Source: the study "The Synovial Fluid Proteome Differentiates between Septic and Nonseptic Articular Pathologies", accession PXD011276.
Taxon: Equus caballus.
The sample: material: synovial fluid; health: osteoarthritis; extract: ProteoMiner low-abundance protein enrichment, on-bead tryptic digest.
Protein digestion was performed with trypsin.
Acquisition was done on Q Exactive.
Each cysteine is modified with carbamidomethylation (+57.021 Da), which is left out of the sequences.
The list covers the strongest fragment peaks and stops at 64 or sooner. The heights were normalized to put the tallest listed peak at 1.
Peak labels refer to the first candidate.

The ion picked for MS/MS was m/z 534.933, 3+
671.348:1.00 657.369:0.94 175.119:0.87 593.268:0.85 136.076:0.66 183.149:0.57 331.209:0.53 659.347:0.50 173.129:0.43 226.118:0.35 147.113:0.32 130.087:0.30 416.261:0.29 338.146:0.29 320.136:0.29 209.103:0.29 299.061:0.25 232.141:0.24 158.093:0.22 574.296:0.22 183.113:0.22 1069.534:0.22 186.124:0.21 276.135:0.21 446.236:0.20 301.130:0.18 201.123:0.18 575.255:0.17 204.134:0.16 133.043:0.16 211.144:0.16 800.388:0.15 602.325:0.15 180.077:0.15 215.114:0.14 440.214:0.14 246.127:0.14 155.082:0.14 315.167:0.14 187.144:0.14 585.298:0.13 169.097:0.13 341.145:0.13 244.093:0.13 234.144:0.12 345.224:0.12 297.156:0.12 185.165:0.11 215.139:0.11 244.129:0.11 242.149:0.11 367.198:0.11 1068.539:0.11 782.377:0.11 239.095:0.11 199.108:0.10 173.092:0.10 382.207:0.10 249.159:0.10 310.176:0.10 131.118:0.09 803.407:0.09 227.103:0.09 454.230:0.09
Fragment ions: 158.093 (y1-NH3), 175.119 (y1), 209.103 (b2), 215.114 (y2-NH3), 232.141 (y2), 320.136 (b3-H2O), 331.209 (y3), 338.146 (b3), 341.145 (internal PQD), 440.214 (internal PQDV), 446.236 (y4), 574.296 (y5), 575.255 (b6-H2O), 593.268 (b6), 671.348 (y6), 782.377 (y7-H2O), 800.388 (y7), 803.407 (b8)
Interpretation: HAEPTGPLEPQDVGR
How sure: secure, 99%
PTMs: none
Chemical formula: C68H107N21O24
Monoisotopic mass: 1601.7798 Da
Backbone bonds with an ion: 10 of 14
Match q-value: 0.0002
Taxon: Equus caballus
Precursor neutral mass: 1601.777 Da
Order taken from the database: H1-A2, P4-G6, P7-L8